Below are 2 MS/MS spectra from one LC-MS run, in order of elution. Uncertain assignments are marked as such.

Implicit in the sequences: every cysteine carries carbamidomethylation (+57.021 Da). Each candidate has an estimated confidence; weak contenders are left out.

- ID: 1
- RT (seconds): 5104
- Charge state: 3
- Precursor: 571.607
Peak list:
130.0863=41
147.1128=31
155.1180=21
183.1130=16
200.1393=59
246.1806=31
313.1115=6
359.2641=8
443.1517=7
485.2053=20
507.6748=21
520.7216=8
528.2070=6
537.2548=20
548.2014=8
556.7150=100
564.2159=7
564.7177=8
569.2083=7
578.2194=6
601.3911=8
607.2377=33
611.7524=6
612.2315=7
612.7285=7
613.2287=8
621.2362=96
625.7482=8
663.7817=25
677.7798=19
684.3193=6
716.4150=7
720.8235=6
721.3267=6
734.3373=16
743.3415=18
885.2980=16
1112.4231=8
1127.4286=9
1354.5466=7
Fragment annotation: {"147.1128": "y1", "246.1806": "y2", "359.2641": "y3", "601.3911": "y5", "716.4150": "y6", "743.3415": "y13(2+)", "1112.4231": "b10", "1354.5466": "b12", "130.0863": "y1-NH3", "734.3373": "y13-H2O(2+)", "200.1393": "a2"}
Interpretation: NLTEEMAGLDEIIVK with a calcium ion in place of two protons (+37.947 Da) (unlocalised)
ID confidence: toss-up, 40%
Other candidates: none of these, toss-up, 60%

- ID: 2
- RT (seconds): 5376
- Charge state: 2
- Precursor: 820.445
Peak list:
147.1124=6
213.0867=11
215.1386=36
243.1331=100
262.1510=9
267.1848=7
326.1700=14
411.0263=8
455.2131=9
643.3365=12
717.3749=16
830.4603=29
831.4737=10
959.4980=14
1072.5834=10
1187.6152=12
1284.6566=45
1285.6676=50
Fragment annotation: {"147.1124": "y1", "717.3749": "y6", "830.4603": "y7", "959.4980": "y8", "1072.5834": "y9", "1187.6152": "y10", "1284.6566": "y11", "243.1331": "b2", "215.1386": "a2", "213.0867": "int. PD", "326.1700": "int. IPD", "455.2131": "int. EIPD", "1285.6676": "y11 M+1"}
Interpretation: LEIPDLELADDLK[Formyl]K
ID confidence: very likely, 85%
Other candidates: none of these, long shot, 15%

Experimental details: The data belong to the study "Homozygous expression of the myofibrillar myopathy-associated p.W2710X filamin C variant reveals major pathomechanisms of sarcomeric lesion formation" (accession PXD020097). Sample origin: Mus musculus. Protease used: trypsin. Instrument for these spectra: Q Exactive.